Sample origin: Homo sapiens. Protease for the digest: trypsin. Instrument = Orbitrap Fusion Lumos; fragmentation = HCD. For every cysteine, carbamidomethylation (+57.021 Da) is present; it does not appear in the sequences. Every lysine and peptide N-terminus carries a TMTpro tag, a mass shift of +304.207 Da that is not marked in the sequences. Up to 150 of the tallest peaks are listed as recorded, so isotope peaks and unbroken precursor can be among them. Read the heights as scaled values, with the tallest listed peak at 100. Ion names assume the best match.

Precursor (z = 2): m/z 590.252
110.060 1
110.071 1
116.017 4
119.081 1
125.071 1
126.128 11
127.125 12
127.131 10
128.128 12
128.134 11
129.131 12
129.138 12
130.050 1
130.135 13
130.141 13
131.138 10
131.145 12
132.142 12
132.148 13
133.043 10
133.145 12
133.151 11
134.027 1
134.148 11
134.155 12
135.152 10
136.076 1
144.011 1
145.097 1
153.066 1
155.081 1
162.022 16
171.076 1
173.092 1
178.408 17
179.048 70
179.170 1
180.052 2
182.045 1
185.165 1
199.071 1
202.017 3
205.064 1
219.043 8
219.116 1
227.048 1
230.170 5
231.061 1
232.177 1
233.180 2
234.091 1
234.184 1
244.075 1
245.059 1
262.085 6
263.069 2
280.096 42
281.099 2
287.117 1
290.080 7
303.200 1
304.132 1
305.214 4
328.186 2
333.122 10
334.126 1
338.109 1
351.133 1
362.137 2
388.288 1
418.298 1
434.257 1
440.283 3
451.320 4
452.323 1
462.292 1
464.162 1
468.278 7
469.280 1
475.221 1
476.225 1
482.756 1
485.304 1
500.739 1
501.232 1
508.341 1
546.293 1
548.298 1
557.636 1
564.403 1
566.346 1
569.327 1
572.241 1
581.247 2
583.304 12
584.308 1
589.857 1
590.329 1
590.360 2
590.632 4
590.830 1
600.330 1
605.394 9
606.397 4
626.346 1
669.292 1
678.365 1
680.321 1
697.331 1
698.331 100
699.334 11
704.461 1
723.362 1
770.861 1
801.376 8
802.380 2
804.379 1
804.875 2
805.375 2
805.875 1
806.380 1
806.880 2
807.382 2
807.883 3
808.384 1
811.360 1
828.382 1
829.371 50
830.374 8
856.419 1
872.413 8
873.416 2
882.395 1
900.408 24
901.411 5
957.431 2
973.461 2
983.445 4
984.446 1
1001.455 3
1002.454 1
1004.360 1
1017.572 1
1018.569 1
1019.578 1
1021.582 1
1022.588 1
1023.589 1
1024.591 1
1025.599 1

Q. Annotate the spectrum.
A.
698.33: b3
179.05: y1
829.37: b4
280.10: y2
900.41: b5
130.14: tag reporter
132.15: tag reporter
130.14: tag reporter
129.13: tag reporter
583.30: b2
133.15: tag reporter
134.16: tag reporter
132.14: tag reporter
128.13: tag reporter
131.15: tag reporter
129.14: tag reporter
127.13: tag reporter
133.15: tag reporter
699.33: b3 iso1
134.15: tag reporter
126.13: tag reporter
128.13: tag reporter
131.14: tag reporter
333.12: y3-H2O
133.04: imm(C(cam))
127.13: tag reporter
135.15: tag reporter
801.38: a4
830.37: b4 iso1
872.41: a5
468.28: b1
262.09: y2-H2O
901.41: b5 iso1
305.21: tag ion
983.45: b6-H2O
440.28: a1
1001.46: b6
281.10: y2 iso1
973.46: a6
180.05: y1 iso1
581.25: prec-H2O(2+)
873.42: a5 iso1
802.38: a4 iso1
173.09: int(AT)
464.16: y4-H2O
584.31: b2 iso1
136.08: imm(Y)
351.13: y3
469.28: b1 iso1
680.32: b3-H2O
984.45: b6-H2O iso1
334.13: y3-H2O iso1
145.10: int(AT-CO)
811.36: b4-H2O
882.40: b5-H2O
304.13: int(MAT)
155.08: int(AT-H2O)
1002.45: b6 iso1
231.06: int(DD)

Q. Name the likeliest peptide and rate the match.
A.
* YDDMATC, probability 99%